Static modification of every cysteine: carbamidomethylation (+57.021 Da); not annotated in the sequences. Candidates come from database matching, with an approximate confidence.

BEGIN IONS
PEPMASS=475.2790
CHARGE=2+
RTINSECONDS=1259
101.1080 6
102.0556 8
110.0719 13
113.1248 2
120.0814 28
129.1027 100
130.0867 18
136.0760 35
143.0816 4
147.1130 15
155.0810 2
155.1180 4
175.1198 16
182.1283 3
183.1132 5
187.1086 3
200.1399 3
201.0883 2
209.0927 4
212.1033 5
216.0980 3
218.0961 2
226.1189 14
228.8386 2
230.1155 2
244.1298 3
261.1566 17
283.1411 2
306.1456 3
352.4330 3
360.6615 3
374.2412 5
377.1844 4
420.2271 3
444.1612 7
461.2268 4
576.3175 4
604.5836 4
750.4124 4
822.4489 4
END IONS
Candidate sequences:
#1 KAASAFLNK, probability 0.99
Monoisotopic mass: 948.5393 Da; Share of listed intensity explained: 61%; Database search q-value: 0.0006; Protein match: 4-alpha-glucanotransferase (HMPREF9195_01027, A0AA87NR54); Position in protein: 118-126; Measured neutral mass: 948.543 Da
Assigned peaks: y(1) +K at 147.1130; y(2) +N at 261.1566; y(3) +L at 374.2412; y(7) at 750.4124; b(2) +KA at 200.1399; b(6) at 576.3175; y(1)-H2O at 129.1027; y(1)-NH3 at 130.0867; y(2)-NH3 at 244.1298; b(2)-H2O at 182.1283; b(2)-NH3 at 183.1132; a(1) at 101.1080; int(AAS-H2O) at 212.1033; int(AAS) at 230.1155; int(SAF) at 306.1456; int(ASAF) at 377.1844; imm. F at 120.0814

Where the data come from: The sample: material: cell pellet. The enzyme used for digestion was trypsin. Source instrument: Q Exactive.